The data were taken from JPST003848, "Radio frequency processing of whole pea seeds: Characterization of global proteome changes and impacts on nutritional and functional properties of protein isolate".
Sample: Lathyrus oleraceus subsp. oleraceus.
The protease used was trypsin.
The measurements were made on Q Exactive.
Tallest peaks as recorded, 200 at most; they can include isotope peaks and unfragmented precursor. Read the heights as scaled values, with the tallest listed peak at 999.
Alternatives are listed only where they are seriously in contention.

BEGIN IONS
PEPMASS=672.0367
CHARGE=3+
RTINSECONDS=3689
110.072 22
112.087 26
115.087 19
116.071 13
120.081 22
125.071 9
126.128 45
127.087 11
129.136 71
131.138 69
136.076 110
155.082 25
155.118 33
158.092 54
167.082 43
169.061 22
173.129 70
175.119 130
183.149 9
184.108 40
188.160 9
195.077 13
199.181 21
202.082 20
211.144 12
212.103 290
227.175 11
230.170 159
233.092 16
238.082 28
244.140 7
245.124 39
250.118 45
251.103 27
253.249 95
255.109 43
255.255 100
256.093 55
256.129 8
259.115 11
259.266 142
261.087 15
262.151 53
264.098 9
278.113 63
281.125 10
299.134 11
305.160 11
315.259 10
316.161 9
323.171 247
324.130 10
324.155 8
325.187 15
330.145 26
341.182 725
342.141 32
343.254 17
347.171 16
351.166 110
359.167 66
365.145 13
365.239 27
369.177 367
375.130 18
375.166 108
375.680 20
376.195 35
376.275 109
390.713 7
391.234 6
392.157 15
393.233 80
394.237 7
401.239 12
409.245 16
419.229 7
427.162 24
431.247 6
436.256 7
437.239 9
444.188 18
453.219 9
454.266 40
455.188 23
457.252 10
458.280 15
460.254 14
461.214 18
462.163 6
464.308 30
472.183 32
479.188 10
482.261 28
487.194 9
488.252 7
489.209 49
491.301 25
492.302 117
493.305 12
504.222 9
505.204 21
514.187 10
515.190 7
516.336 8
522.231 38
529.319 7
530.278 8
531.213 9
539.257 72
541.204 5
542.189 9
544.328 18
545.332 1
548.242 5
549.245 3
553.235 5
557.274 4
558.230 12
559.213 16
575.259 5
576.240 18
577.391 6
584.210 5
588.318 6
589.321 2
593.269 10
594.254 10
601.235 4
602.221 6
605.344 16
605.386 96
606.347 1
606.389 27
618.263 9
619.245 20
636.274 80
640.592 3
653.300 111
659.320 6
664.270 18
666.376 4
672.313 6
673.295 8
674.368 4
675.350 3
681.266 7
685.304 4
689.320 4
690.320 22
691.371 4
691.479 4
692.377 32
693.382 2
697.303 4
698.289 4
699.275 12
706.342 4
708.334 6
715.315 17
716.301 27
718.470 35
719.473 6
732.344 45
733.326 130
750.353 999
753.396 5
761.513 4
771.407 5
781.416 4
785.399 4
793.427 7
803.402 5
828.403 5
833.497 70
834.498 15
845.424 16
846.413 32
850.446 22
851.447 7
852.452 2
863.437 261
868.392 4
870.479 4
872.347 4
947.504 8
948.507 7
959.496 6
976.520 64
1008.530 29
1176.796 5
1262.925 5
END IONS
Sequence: (+229.16)-YVLLDYAPGTSNDK(+229.16), probability 0.90
Mods: a TMT 6/10/11-plex tag on the N-terminus and a TMT 6/10/11-plex tag on K14; Molecular formula: C86[13C]8H146N18[15N]2O28; Mass error: +2.9 ppm; Bonds covered: 12 of 13; Residues the ladder does not order: Y6-A7
Ion assignments: tag reporter at 126.128 | tag reporter at 129.136 | tag reporter at 131.138 | imm. Y at 136.076 | cleaved tag at 230.170 | a1 at 365.239 | y1 at 376.275 | b1 at 393.233 | b1 isotope at 394.237 | a2 at 464.308 | y2 at 491.301 | b2 at 492.302 | b2 isotope at 493.305 | a3 at 577.391 | y3-NH3 at 588.318 | y3-NH3 isotope at 589.321 | y3 at 605.344 | b3 at 605.386 | y3 isotope at 606.347 | b3 isotope at 606.389 | y4-H2O at 674.368 | y4-NH3 at 675.350 | y4 at 692.377 | y4 isotope at 693.382 | b4 at 718.470 | b4 isotope at 719.473 | y5 at 793.427 | b5 at 833.497 | b5 isotope at 834.498 | y6 at 850.446 | y6 isotope at 851.447 | y6 2nd isotope at 852.452 | y7 at 947.504 | y7 isotope at 948.507